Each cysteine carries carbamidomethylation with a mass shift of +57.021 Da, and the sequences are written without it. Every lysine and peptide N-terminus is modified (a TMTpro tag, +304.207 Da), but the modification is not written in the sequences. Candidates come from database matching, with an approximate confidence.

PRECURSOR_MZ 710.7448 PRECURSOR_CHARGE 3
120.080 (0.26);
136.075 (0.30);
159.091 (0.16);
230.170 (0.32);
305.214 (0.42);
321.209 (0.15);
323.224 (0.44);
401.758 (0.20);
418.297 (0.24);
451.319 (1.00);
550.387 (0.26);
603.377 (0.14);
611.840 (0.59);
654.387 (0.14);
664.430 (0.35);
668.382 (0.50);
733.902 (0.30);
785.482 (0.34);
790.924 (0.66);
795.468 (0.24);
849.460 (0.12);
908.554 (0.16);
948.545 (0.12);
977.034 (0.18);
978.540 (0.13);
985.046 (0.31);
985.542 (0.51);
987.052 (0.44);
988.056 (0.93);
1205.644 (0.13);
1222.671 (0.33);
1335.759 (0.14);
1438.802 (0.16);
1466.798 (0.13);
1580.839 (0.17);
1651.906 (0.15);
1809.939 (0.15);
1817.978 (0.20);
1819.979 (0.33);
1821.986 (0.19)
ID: LLRDYQELMNVK (99%)
PTMs: only the fixed ones
Chemical formula: C83[13C]14H162N20[15N]4O26S
Precursor error: -1.8 ppm
Explained intensity: 56%
Residues whose order the peaks leave open: L2-D4, Y5-E7
Labelled peaks: 451.32 (y1), 790.92 (b10 2+), 611.84 (b7 2+), 668.38 (b8 2+), 305.21 (cleaved tag), 664.43 (y3), 785.48 (b4-NH3), 1222.67 (b7), 733.90 (b9 2+), 136.08 (imm Y), 550.39 (y2), 795.47 (y4), 418.30 (b1), 401.76 (b4 2+), 1580.84 (b10), 908.55 (y5), 1438.80 (a9), 1335.76 (b8), 1466.80 (b9), 1205.64 (b7-NH3), 948.55 (b5-NH3)

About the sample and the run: The sample was obtained from Homo sapiens. The proteins were cleaved with trypsin. The peptide ions were fragmented by HCD; the mass spectrometer was Orbitrap Exploris 480.